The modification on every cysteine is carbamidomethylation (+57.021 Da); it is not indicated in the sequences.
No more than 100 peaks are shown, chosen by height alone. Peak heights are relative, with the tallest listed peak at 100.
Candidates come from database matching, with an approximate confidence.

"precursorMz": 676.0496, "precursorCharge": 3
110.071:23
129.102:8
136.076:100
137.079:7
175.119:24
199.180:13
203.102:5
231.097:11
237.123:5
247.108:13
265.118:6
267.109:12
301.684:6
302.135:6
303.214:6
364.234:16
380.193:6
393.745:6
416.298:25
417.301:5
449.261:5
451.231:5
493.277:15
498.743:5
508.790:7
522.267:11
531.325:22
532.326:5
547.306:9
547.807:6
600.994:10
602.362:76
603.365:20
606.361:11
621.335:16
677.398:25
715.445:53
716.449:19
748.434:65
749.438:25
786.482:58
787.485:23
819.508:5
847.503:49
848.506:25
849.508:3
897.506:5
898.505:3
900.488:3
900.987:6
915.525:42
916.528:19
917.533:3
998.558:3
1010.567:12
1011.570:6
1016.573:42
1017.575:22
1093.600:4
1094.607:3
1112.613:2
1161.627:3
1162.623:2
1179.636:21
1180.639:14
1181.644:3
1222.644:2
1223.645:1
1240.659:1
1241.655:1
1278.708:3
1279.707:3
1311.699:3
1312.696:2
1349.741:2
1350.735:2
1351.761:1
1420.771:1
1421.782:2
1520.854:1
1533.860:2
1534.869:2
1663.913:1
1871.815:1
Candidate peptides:
* LIHELAAVYTEAIADIKR (prob. 99%)
Molecular formula: C92H152N24O27; Calculated monoisotopic mass: 2025.1259 Da; Precursor error: +0.5 ppm; Matched intensity: 92%; Residues whose order the peaks leave open: none
Peaks accounted for: 136.08 -> Y immonium | 602.36 -> y5 | 748.43 -> b7 | 786.48 -> y7 | 715.45 -> y6 | 847.50 -> b8 | 915.53 -> y8 | 1016.57 -> y9 | 416.30 -> y3 | 749.44 -> b7 isotope | 848.51 -> b8 isotope | 175.12 -> y1 | 787.49 -> y7 isotope | 110.07 -> H immonium | 531.33 -> y4 | 1017.58 -> y9 isotope | 1179.64 -> y10 | 603.37 -> y5 isotope | 916.53 -> y8 isotope | 716.45 -> y6 isotope | 364.23 -> b3 | 493.28 -> b4 | 1180.64 -> y10 isotope | 247.11 -> internal YT-H2O | 199.18 -> a2 | 1010.57 -> b9 | 267.11 -> internal HE | 231.10 -> internal TE | 606.36 -> b5 | 547.31 -> b10-H2O++ | 137.08 -> Y immonium isotope | 508.79 -> y9++ | 301.68 -> y5++ | 265.12 -> internal YT | 1011.57 -> b9 isotope | 302.14 -> internal TEA | 393.75 -> y7++ | 547.81 -> b10-H2O++ isotope | 380.19 -> internal IHE | 303.21 -> y2 | 203.10 -> internal TE-CO | 237.12 -> internal YT-CO | 532.33 -> y4 isotope | 449.26 -> y8-H2O++ | 819.51 -> a8 | 451.23 -> internal HELA | 417.30 -> y3 isotope | 1093.60 -> b10-H2O | 1311.70 -> b12 | 1278.71 -> y11 | 917.53 -> y8 2nd isotope | 1094.61 -> b10-H2O isotope | 849.51 -> b8 2nd isotope | 900.49 -> y16++ | 1181.64 -> y10 2nd isotope | 1161.63 -> y10-H2O | 998.56 -> y9-H2O | 1279.71 -> y11 isotope | 1312.70 -> b12 isotope | 1349.74 -> y12 | 1350.74 -> y12 isotope | 1162.62 -> y10-H2O isotope | 1421.78 -> y13 isotope | 1534.87 -> y14 isotope | 1222.64 -> b11-H2O | 1533.86 -> y14 | 1420.77 -> y13 | 1240.66 -> b11 | 1223.65 -> b11-H2O isotope | 1241.66 -> b11 isotope

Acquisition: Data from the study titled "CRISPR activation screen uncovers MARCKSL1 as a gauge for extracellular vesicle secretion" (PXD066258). Species of origin: Homo sapiens. The study asks how cells balance plasma membrane budding and late endosome fusion in extracellular vesicle release, following up a CRISPRa screen that identified MARCKSL1 as a regulator of CD63 surface display. These runs are gel bands from TurboID proximity biotinylation pull-downs used to find MARCKSL1 interaction partners in human cells. The sample was digested using trypsin. The method of fragmentation was HCD.